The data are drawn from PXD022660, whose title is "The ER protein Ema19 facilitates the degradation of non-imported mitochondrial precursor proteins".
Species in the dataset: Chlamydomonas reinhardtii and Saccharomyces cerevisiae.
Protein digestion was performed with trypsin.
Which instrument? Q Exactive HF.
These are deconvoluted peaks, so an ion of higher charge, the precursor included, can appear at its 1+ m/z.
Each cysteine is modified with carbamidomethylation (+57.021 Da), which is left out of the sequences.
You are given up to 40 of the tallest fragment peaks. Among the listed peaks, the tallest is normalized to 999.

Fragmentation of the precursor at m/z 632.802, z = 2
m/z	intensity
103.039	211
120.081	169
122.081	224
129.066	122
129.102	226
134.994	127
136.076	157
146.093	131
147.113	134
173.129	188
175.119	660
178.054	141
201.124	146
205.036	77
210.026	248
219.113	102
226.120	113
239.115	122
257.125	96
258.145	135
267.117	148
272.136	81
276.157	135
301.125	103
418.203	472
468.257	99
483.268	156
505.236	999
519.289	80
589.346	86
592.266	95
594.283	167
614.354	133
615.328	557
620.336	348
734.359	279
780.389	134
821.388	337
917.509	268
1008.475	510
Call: QQPMSVGSTSSR
Reliability: 90%
Chemical formula: C49H85N17O20S; Theoretical neutral mass: 1263.5877 Da; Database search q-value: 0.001; Taxon: Saccharomyces cerevisiae; Observed mass: 1263.589 Da
What each peak is: 175.119 = y1 | 239.115 = b2-H2O | 257.125 = b2 | 594.283 = y6 | 780.389 = y8 | 1008.475 = y10